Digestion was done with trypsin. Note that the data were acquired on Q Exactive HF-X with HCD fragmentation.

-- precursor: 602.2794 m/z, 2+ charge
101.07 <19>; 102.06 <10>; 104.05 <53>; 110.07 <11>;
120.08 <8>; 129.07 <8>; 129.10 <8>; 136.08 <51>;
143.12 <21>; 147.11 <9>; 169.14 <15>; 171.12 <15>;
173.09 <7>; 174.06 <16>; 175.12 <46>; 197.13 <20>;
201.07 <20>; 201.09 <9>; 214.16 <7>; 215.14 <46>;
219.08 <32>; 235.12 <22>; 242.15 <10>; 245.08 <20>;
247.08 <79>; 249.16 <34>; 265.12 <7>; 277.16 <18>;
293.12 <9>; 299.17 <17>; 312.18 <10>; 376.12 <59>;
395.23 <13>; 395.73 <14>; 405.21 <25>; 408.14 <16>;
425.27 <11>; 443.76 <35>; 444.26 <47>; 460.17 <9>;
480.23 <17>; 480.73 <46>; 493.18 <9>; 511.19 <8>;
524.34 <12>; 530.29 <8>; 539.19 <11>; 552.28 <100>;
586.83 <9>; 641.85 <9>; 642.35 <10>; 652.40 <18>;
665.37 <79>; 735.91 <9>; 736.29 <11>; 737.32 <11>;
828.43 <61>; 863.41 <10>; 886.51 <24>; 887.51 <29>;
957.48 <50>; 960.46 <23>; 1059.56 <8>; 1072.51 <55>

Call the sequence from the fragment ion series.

Charge 2+ and m/z 602.2794 put the neutral mass of the precursor at 1202.544 Da.

y series from the C-terminal end, starting value H2O + H+ (19.018):
y1 175.12: +156.10 = R
y3 405.21: +230.09 = a gap that may be E + T, or M + V (this step gives no order)
y4 552.28: +147.07 = F
y5 665.37: +113.09 = L/I
y6 828.43: +163.06 = Y
y7 957.48: +129.05 = E
y8 1072.51: +115.03 = D
What remains between the final y ion and the whole peptide (MH+)? 131.04 = M

The b series is read from the N-terminus and starts from a proton (1.007):
b2 247.08: +246.07 = a gap that may be D + M (this step gives no order)
b3 376.12: +129.04 = E
b4 539.19: +163.07 = Y

So far the sequence reads MDEYLF[230.09 Da]R, with masses in place of the unread parts. Leu and Ile weigh the same, so both are written L.

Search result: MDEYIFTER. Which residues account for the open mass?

230.09: TE, 230.090 by calculation
Its calculated mass is 1202.528 Da, and the precursor gives 1202.544.

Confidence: 0.99
Explained peaks:
175.12  y1
405.21  y3
552.28  y4
665.37  y5
828.43  y6
957.48  y7
1072.51  y8
247.08  b2
376.12  b3
539.19  b4
219.08  a2
511.19  a4
245.08  DE internal
249.16  YI-28 internal
265.12  EY-28 internal
277.16  YI internal
293.12  EY internal
408.14  DEY internal
102.06  imm(E)
104.05  imm(M)
120.08  imm(F)
136.08  imm(Y)